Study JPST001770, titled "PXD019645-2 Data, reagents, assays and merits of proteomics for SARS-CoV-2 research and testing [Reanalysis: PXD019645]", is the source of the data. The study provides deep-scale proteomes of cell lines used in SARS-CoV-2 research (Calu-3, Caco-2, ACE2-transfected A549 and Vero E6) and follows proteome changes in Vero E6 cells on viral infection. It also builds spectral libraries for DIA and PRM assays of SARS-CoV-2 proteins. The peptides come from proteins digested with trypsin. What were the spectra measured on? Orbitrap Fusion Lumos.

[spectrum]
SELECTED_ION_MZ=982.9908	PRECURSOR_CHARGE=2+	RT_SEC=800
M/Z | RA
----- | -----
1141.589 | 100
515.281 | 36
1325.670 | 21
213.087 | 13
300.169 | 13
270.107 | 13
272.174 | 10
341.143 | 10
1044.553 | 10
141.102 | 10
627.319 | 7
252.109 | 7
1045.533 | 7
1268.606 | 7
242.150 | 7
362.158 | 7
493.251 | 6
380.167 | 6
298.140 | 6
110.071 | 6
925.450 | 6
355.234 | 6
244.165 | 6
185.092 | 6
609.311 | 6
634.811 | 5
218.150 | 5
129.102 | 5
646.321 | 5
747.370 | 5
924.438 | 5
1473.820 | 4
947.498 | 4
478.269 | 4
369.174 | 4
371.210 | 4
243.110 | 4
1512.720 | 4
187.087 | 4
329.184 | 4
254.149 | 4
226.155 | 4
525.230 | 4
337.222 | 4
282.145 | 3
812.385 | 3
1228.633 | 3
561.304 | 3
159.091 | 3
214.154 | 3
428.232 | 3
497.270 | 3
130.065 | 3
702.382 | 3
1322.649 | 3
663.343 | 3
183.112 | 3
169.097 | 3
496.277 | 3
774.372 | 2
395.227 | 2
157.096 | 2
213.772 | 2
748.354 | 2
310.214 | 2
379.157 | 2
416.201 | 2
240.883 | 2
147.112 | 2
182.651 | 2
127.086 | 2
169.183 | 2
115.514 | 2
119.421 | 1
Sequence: LWAGPDPSPPSLTMPAEAK (confidence 99%)
PTMs: none
Elemental formula: C89H137N21O27S
Calculated monoisotopic mass: 1963.9713 Da
Error: -2.2 ppm
Share of listed intensity explained: 66%
Cleavages seen: 13 of 18
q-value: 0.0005
Order not fixed by the main ion series: L1-W2, P5-D6, S11-L12, P15-E17
Fragment annotation: y11+ (1141.589); y5+ (515.281); y13+ (1325.670); internal PD (213.087); b2+ (300.169); internal GPD (270.107); a2+ (272.174); internal AGPD (341.143); y10+ (1044.553); internal PA-CO (141.102); internal PPSLTM (627.319); internal PAE (298.140); internal PS (185.092); y2+ (218.150); y1-H2O+ (129.102); y6+ (646.321); y7+ (747.370); y9+ (947.498); internal SPPS (369.174); b3+ (371.210); y3-H2O+ (329.184); internal PSP (282.145); y12+ (1228.633); imm(W) (159.091); b4+ (428.232); y5-H2O+ (497.270); y13++ (663.343); internal PA (169.097); internal PPSLT (496.277); internal PPSL (395.227); internal PS-CO (157.096); y1+ (147.112)